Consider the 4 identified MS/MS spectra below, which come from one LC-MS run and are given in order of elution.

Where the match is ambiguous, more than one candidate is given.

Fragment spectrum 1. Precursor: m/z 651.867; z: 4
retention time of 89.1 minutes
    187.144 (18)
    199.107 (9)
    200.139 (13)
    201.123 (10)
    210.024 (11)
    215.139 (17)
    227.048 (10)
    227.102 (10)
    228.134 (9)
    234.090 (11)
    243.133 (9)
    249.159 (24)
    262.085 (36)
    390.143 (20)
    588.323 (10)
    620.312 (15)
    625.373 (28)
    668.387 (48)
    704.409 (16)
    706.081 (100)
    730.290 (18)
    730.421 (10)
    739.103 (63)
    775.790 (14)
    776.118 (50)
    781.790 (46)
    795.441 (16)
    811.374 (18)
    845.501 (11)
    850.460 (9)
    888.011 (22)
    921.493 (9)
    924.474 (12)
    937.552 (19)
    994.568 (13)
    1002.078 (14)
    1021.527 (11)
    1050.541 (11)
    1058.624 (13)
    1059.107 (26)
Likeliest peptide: TC[Carbamidomethyl]QVLEALNVLVNRPNIREPLR (90%)
Protein match: Ubiquitin/ISG15-conjugating enzyme E2 L6 (UBE2L6, O14933); Species: Homo sapiens
Identified fragments: 199.107 is EP-CO internal; 200.139 is QV-CO internal; 215.139 is LE-CO internal; 227.102 is EP internal; 228.134 is QV internal; 234.090 is a2; 243.133 is LE internal; 262.085 is b2; 390.143 is b3; 625.373 is y16+++; 668.387 is y17+++; 706.081 is y18+++; 730.421 is y12-NH3++; 739.103 is y19+++; 781.790 is y20+++; 845.501 is y14++; 937.552 is y16++; 994.568 is y8; 1002.078 is y17++; 1058.624 is y18++

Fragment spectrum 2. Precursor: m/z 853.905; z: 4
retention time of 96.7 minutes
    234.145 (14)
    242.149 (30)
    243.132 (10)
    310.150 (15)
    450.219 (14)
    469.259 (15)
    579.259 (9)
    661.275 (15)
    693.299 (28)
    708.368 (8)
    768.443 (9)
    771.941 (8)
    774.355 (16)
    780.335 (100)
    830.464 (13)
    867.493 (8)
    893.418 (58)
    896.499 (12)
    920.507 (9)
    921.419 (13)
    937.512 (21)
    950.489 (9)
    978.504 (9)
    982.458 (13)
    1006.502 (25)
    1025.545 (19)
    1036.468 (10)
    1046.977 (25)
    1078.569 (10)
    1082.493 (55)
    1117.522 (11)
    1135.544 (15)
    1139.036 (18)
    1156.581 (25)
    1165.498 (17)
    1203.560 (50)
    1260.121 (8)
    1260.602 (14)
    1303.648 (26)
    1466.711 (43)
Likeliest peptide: TAHYGMLFDEYQGLSHLEALEILSNESESK picked at isotope +1 (90%)
Protein match: Protein NOXP20 (FAM114A1, Q8IWE2); Species: Homo sapiens
Identified fragments: 234.145 is y2; 243.132 is LE internal; 310.150 is b3; 450.219 is y4; 579.259 is y5; 661.275 is b6; 693.299 is y6; 774.355 is b7; 780.335 is y7; 893.418 is y8; 921.419 is b8; 978.504 is y18++; 982.458 is b17++; 1006.502 is y9; 1046.977 is b18++; 1082.493 is b19++; 1135.544 is y10; 1139.036 is b20++; 1165.498 is b10; 1203.560 is b21++

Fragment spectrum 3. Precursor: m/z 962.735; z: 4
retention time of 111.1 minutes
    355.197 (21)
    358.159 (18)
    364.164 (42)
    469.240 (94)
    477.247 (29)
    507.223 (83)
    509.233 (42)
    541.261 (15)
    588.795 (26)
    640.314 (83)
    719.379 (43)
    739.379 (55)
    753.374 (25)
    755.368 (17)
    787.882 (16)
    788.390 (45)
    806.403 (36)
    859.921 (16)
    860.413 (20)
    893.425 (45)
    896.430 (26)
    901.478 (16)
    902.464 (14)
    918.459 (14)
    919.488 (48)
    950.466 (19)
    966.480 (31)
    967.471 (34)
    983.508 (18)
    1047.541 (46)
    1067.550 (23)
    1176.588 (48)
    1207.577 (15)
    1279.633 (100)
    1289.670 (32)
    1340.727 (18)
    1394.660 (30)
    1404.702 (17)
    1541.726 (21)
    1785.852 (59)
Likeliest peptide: HLEEPLSLQELDTSSGVLLPFFDPDTNIVYLC[Carbamidomethyl]GK picked at isotope +1 (90%)
Protein match: Coronin-1A (CORO1A, P31146); Species: Homo sapiens
Identified fragments: 358.159 is ELD internal; 364.164 is y3; 477.247 is y4; 507.223 is PFFD internal; 509.233 is b4; 541.261 is PDTNI internal; 588.795 is b10++; 640.314 is y5; 719.379 is b6; 739.379 is y6; 753.374 is b13++; 787.882 is b14-H2O++; 788.390 is b7-H2O; 806.403 is b7; 859.921 is b16-H2O++; 860.413 is b16-NH3++; 893.425 is y15++; 901.478 is b8-H2O; 918.459 is b17++; 919.488 is b8; 966.480 is b18-NH3++; 1047.541 is b9; 1067.550 is y9; 1176.588 is b10; 1279.633 is y11; 1289.670 is b11; 1394.660 is y12; 1404.702 is b12; 1541.726 is y13; 1785.852 is y15

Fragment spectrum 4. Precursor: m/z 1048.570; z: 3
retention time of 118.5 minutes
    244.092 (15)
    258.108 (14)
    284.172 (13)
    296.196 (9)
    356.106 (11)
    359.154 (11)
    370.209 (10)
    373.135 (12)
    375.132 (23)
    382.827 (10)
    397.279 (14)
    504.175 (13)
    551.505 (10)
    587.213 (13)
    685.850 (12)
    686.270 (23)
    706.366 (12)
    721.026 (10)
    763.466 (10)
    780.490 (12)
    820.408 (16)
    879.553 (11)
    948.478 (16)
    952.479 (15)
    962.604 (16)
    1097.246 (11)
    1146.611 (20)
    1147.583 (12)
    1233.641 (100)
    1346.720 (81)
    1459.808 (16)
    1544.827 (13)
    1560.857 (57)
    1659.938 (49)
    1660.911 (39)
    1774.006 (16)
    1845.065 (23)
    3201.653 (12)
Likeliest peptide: MDQETVGNVVLLAIVTLISVVQNGFFAHK picked at isotope +1 (90%)
Protein match: Arachidonate 5-lipoxygenase-activating protein (ALOX5AP, P20292); Species: Homo sapiens
Identified fragments: 244.092 is DQ internal; 258.108 is QE internal; 284.172 is y2; 359.154 is QET internal; 370.209 is VGNV internal; 373.135 is DQE internal; 375.132 is b3; 397.279 is VLLA internal; 504.175 is b4; 587.213 is b5-H2O; 706.366 is y6; 820.408 is y7; 948.478 is y8; 1146.611 is y10; 1233.641 is y11; 1346.720 is y12; 1459.808 is y13; 1560.857 is y14; 1659.938 is y15

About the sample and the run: Organism of origin: Homo sapiens. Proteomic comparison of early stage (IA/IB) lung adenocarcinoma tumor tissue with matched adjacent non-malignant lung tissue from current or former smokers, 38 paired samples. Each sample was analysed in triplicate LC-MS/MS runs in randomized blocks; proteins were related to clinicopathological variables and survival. The sample: material: lung tissue; clinical group: lung adenocarcinoma tumor; method: nanoLC-MS/MS, Q Exactive Plus, data-dependent, label-free. The peptides come from proteins digested with trypsin. Fragmentation method: HCD.